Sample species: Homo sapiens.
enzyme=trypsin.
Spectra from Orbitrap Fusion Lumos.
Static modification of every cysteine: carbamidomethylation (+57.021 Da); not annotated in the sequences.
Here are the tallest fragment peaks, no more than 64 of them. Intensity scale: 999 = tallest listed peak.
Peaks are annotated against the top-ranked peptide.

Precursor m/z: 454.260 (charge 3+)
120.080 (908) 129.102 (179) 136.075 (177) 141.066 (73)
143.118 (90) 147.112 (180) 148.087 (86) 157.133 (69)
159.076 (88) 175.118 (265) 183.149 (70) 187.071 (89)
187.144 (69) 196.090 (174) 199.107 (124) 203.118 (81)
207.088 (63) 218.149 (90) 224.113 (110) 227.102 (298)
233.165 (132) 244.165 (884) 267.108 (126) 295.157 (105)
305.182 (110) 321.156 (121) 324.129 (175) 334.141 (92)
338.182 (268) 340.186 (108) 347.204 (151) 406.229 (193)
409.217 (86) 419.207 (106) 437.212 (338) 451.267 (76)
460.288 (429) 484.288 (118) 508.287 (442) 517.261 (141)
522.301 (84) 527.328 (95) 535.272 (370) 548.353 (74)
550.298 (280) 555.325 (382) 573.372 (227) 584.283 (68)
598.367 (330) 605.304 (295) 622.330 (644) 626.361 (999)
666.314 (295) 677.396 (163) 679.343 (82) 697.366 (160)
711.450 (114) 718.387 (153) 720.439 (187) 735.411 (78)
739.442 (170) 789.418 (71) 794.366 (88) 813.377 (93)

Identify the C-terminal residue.
The residue is arginine (R).

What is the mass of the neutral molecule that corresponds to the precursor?
M = (m/z − 1.00728) × 3 = 1359.758 Da.

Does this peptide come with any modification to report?
No modification to report.

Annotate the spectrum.
136.075 -> imm. Y, 175.118 -> y1, 321.156 -> y2-NH3, 338.182 -> y2, 451.267 -> y3, 484.288 -> b4, 508.287 -> y4, 527.328 -> a5, 555.325 -> b5, 598.367 -> a6, 605.304 -> y5-NH3, 622.330 -> y5, 626.361 -> b6, 711.450 -> a7, 718.387 -> y6-NH3, 735.411 -> y6, 739.442 -> b7, 789.418 -> y7-NH3

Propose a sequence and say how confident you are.
* LRDVAALNGLYR	99%
Another precursor seems to contribute: EHGLIFMETSAK, 3+, precursor 454.89. Ions: 147.112 -> y1, 218.149 -> y2, 267.108 -> b2, 305.182 -> y3, 324.129 -> b3, 406.229 -> y4, 437.212 -> b4, 535.272 -> y5, 550.298 -> b5, 666.314 -> y6, 697.366 -> b6, 813.377 -> y7